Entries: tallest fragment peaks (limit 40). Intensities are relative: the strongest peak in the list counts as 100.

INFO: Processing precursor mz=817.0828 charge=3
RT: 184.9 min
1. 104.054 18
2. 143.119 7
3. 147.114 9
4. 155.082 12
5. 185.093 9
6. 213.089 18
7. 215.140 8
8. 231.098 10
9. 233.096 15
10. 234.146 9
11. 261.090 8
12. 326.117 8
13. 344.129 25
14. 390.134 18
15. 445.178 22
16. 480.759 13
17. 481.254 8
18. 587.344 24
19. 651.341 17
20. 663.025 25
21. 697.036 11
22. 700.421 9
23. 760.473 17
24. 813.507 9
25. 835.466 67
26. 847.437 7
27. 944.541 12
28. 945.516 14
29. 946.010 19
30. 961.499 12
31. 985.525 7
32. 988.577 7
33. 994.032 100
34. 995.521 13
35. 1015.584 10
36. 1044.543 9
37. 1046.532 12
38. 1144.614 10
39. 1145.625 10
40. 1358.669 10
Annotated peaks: 147.11 [y1], 234.15 [y2], 760.47 [y7], 988.58 [y9], 835.47 [y15++], 945.52 [y17++], 994.03 [y18++], 1044.54 [y19++], 231.10 [b2], 985.53 [y18-NH3++], 213.09 [b2-H2O], 344.13 [b3-H2O], 445.18 [b4-H2O], 155.08 [int. PG], 233.10 [int. TM], 104.05 [imm. M], 946.01 [y17++ iso1]
Top candidate: ETMTPGYPQDLDIIDGRILSSK
ID confidence: 0.90
Next best: none in contention
Mods: none | Calculated mass: 2448.2206 Da | Precursor mass error: +2.4 ppm | Matched intensity: 58% | Precursor neutral mass: 2448.227 Da | Order not shown by the fragments: E1-T2, G6-Y7, P8-I13, I14-D15, G16-S20

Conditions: Organism of origin: Homo sapiens. The sample: material: colorectal tissue, microdissected cells (FFPE); clinical group: adenoma. Proteolysis was carried out with trypsin. MS/MS fragmentation: HCD.